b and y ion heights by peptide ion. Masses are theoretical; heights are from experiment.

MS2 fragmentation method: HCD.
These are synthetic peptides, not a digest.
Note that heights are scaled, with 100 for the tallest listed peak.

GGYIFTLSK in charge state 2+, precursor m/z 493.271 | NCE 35
115.050 | 6 b2 / 147.113 | 22 y1 / 234.145 | 39 y2 / 278.114 | 45 b3 / 298.176 | 1 y5^2+ / 347.229 | 22 y3 / 354.718 | 1 y6^2+ / 391.198 | 4 b4 / 448.277 | 31 y4 / 595.345 | 100 y5
708.429 | 45 y6 / 871.492 | 7 y7

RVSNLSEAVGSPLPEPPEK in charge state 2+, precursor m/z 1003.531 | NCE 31
147.113 | 2 y1 / 373.208 | 12 y3 / 470.261 | 100 y4 / 478.762 | 2 b9^2+ / 507.272 | 3 b10^2+ / 599.304 | 2 y5 / 599.315 | 2 b12^2+ / 696.356 | 21 y6 / 786.410 | 4 b7 / 857.448 | 4 b8
906.493 | 5 y8 / 956.516 | 6 b9 / 1013.537 | 3 b10 / 1050.547 | 5 y10 / 1100.569 | 11 b11 / 1220.652 | 3 y12 / 1310.706 | 30 b13 / 1536.802 | 45 b15

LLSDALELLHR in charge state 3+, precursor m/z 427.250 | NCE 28
156.593 | 1 y2^2+ / 175.119 | 31 y1 / 213.135 | 2 y3^2+ / 227.175 | 38 b2 / 269.677 | 5 y4^2+ / 312.178 | 46 y2 / 314.207 | 2 b3 / 334.198 | 6 y5^2+ / 390.740 | 20 y6^2+ / 425.262 | 47 y3
426.259 | 45 y7^2+ / 483.772 | 19 y8^2+ / 500.271 | 5 b5 / 527.288 | 100 y9^2+ / 538.346 | 52 y4 / 583.830 | 25 y10^2+ / 613.356 | 1 b6 / 667.389 | 64 y5 / 742.398 | 3 b7 / 780.473 | 23 y6
851.510 | 14 y7 / 855.482 | 1 b8 / 966.537 | 7 y8 / 1053.569 | 4 y9

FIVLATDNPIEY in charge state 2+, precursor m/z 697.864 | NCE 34
182.081 | 100 y1 / 261.160 | 85 b2 / 311.124 | 12 y2 / 360.228 | 52 b3 / 424.208 | 1 y3 / 473.312 | 14 b4 / 521.261 | 11 y4 / 544.349 | 14 b5 / 635.304 | 1 y5 / 645.397 | 4 b6
760.424 | 10 b7 / 874.467 | 25 b8 / 971.520 | 5 b9 / 1084.604 | 1 b10

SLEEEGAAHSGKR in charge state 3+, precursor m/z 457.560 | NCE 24
175.119 | 2 y1 / 201.123 | 18 b2 / 292.667 | 1 y5^2+ / 303.214 | 1 y2 / 328.185 | 1 y6^2+ / 330.166 | 2 b3 / 360.235 | 1 y3 / 363.704 | 1 y7^2+ / 392.215 | 8 y8^2+ / 447.267 | 2 y4
456.736 | 10 y9^2+ / 459.209 | 1 b4 / 462.707 | 1 b9^2+ / 521.257 | 22 y10^2+ / 584.326 | 2 y5 / 585.779 | 100 y11^2+ / 588.251 | 1 b5 / 642.321 | 2 y12^2+ / 655.363 | 2 y6 / 726.401 | 1 y7
783.422 | 2 y8 / 912.465 | 1 y9 / 1041.507 | 1 y10

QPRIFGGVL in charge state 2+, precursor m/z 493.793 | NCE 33
132.102 | 100 y1 / 231.170 | 12 y2 / 378.711 | 3 b7^2+ / 382.220 | 2 b3 / 428.245 | 17 b8^2+ / 495.304 | 2 b4 / 642.372 | 3 b5 / 699.394 | 4 b6 / 756.415 | 95 b7 / 761.467 | 5 y7
855.484 | 39 b8 / 858.520 | 6 y8

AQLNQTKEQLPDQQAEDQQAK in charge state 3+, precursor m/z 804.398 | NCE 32
147.113 | 14 y1 / 200.103 | 92 b2 / 218.150 | 14 y2 / 313.187 | 19 b3 / 346.208 | 10 y3 / 457.241 | 15 b8^2+ / 474.267 | 24 y4 / 555.289 | 12 b5 / 589.294 | 28 y5 / 629.289 | 55 y11^2+
718.337 | 43 y6 / 789.374 | 76 y7 / 913.474 | 13 b8 / 917.432 | 15 y8 / 1041.532 | 22 b9 / 1045.491 | 10 y9 / 1106.546 | 12 y19^2+ / 1154.616 | 20 b10 / 1160.518 | 22 y10 / 1257.571 | 100 y11
1370.655 | 10 y12

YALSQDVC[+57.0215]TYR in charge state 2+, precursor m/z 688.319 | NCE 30
175.119 | 7 y1 / 235.108 | 74 b2 / 338.182 | 5 y2 / 348.192 | 9 b3 / 349.668 | 1 y5^2+ / 435.224 | 3 b4 / 439.230 | 9 y3 / 471.211 | 4 y7^2+ / 514.727 | 4 y8^2+ / 563.282 | 1 b5
571.269 | 4 y9^2+ / 599.261 | 28 y4 / 606.788 | 1 y10^2+ / 678.309 | 1 b6 / 698.329 | 29 y5 / 777.378 | 1 b7 / 813.356 | 45 y6 / 941.415 | 37 y7 / 1028.447 | 100 y8 / 1141.531 | 39 y9
1212.568 | 10 y10

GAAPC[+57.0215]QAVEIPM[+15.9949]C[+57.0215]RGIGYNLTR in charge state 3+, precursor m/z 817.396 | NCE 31
129.066 | 25 b2 / 175.119 | 14 y1 / 200.103 | 14 b3 / 297.156 | 3 b4 / 457.186 | 34 b5 / 656.282 | 6 b7 / 723.378 | 4 y6 / 727.356 | 74 y12^2+ / 783.898 | 49 y13^2+ / 848.419 | 100 y14^2+
893.484 | 5 y8 / 897.953 | 85 y15^2+ / 933.472 | 94 y16^2+ / 997.501 | 72 y17^2+ / 1077.516 | 44 y18^2+ / 1094.530 | 45 b11 / 1126.043 | 40 y19^2+

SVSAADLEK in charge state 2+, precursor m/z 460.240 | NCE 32
147.113 | 7 y1 / 187.108 | 35 b2 / 274.140 | 3 b3 / 276.155 | 14 y2 / 367.190 | 1 y7^2+ / 389.239 | 17 y3 / 504.266 | 11 y4 / 575.304 | 20 y5 / 646.341 | 12 y6 / 733.373 | 100 y7
832.441 | 1 y8

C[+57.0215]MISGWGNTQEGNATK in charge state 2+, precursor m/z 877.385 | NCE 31
147.113 | 5 y1 / 248.160 | 12 y2 / 292.078 | 100 b2 / 319.198 | 7 y3 / 405.162 | 39 b3 / 433.241 | 5 y4 / 490.262 | 26 y5 / 492.194 | 7 b4 / 549.216 | 4 b5 / 619.305 | 19 y6
735.295 | 3 b6 / 747.363 | 10 y7 / 792.317 | 1 b7 / 848.411 | 14 y8 / 962.454 | 9 y9 / 1019.475 | 53 y10 / 1205.555 | 14 y11 / 1262.576 | 20 y12 / 1349.608 | 38 y13 / 1462.692 | 9 y14

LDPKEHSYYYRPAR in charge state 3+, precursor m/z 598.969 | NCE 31
175.119 | 7 y1 / 229.118 | 9 b2 / 343.209 | 3 y3 / 494.754 | 4 y7^2+ / 538.270 | 16 y8^2+ / 567.267 | 6 b9^2+ / 606.799 | 48 y9^2+ / 671.320 | 100 y10^2+ / 735.368 | 36 y11^2+ / 775.375 | 6 b12^2+
783.894 | 61 y12^2+ / 807.400 | 3 b7 / 841.408 | 5 y13^2+

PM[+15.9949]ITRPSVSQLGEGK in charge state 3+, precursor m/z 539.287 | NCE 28
147.113 | 13 y1 / 204.134 | 42 y2 / 245.095 | 35 b2 / 308.168 | 7 b5^2+ / 333.177 | 3 y3 / 358.180 | 7 b3 / 359.690 | 2 y7^2+ / 390.198 | 10 y4 / 400.210 | 3 b7^2+ / 449.744 | 5 b8^2+
459.227 | 1 b4 / 493.260 | 4 b9^2+ / 501.267 | 3 y10^2+ / 503.282 | 9 y5 / 557.290 | 21 b10^2+ / 579.317 | 4 y11^2+ / 613.832 | 11 b11^2+ / 615.328 | 2 b5 / 629.841 | 33 y12^2+ / 631.341 | 2 y6
642.342 | 19 b12^2+ / 686.383 | 100 y13^2+ / 706.864 | 19 b13^2+ / 712.381 | 1 b6 / 718.373 | 9 y7 / 735.375 | 6 b14^2+ / 759.901 | 64 y14^2+ / 799.413 | 1 b7 / 817.441 | 3 y8 / 898.482 | 3 b8
985.514 | 1 b9 / 1001.526 | 4 y10 / 1113.572 | 2 b10